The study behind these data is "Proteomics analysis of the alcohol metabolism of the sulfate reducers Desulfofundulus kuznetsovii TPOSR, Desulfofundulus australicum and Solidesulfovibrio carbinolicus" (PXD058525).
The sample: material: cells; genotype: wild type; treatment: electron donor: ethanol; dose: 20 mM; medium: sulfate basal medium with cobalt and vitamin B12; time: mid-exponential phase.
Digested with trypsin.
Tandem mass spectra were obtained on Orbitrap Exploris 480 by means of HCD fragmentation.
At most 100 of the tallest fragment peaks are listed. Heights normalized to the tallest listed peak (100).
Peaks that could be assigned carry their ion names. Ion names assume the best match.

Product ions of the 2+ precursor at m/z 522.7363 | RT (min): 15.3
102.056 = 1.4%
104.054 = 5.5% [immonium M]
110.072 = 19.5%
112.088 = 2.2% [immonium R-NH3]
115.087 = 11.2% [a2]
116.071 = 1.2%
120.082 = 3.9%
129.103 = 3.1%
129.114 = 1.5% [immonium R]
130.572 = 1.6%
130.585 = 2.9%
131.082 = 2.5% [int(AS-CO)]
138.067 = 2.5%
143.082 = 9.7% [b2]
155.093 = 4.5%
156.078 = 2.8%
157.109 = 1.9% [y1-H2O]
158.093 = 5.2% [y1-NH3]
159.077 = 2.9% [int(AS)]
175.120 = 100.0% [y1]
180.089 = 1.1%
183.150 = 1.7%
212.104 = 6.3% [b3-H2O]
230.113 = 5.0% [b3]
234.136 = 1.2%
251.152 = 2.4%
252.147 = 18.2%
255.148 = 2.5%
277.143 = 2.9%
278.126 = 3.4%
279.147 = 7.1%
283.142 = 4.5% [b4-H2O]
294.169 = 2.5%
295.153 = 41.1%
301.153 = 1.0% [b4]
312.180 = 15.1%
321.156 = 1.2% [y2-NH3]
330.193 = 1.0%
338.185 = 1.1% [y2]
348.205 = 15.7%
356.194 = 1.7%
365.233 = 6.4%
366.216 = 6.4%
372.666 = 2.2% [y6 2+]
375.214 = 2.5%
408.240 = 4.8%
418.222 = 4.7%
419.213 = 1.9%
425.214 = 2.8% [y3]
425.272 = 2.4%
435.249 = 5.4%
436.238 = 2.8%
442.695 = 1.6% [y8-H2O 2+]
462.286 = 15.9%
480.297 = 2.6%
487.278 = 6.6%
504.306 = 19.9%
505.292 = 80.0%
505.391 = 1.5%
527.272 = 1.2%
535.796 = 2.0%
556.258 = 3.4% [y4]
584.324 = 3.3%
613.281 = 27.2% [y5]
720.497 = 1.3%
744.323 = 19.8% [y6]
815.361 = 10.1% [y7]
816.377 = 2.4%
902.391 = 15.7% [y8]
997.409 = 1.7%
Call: AASAMGMSYR
Assignment confidence: 0.99
Modifications: none | Error: +5.0 ppm | Bond coverage: 8 of 9 | Precursor neutral mass: 1043.458 Da | Residues the ladder does not order: none